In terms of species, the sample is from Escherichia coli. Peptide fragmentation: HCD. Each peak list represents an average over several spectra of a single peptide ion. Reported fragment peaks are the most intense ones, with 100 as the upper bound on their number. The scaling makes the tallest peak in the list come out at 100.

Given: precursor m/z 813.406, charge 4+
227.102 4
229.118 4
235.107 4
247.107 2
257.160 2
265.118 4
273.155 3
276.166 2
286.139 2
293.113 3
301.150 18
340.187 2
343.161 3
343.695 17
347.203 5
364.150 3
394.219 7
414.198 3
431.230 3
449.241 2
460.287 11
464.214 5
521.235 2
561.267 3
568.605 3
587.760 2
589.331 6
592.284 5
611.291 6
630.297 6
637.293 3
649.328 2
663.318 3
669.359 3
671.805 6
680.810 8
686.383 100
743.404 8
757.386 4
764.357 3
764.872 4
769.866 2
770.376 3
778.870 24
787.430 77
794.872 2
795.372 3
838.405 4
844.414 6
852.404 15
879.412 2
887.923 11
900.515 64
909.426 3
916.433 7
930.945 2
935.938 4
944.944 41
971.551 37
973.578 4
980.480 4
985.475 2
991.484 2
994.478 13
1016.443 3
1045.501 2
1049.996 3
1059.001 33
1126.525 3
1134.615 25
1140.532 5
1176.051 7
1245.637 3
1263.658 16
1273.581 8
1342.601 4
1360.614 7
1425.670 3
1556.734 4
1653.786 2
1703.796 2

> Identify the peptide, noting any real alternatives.
SNVYGKN(+0.98)HDTGVSPVFAGGVEYAITPEIATR
ID confidence: 99%

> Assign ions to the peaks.
227.102,int PE
229.118,int VE
235.107,int YA
265.118,int EY-CO
273.155,a3
276.166,y2
286.139,int GVE
293.113,int EY
301.150,b3
340.187,int PEI
343.161,int GGVE
343.695,y6++
347.203,y3
364.150,int EYA
394.219,y7++
431.230,int SPVF
449.241,int YAIT
460.287,y4
464.214,b4
521.235,b5
568.605,b16+++
587.760,b11++
589.331,y5
592.284,b17+++
611.291,b18+++
630.297,b19+++
637.293,b12++
649.328,b6
663.318,b20+++
669.359,y6-NH3
671.805,b13-H2O++
680.810,b13++
686.383,y6
764.357,b7
769.866,b15-H2O++
770.376,b15-H2O++ iso1
778.870,b15++
787.430,y7
852.404,b16++
879.412,b17-NH3++
887.923,b17++
900.515,y8
916.433,b18++
935.938,b19-H2O++
944.944,b19++
971.551,y9
985.475,b20-H2O++
994.478,b20++
1016.443,b9
1049.996,b21-H2O++
1059.001,b21++
1134.615,y10
1140.532,b22++
1176.051,b23++
1245.637,y11-H2O
1263.658,y11
1273.581,b12
1342.601,b13-H2O
1360.614,b13
1556.734,b15
1703.796,b16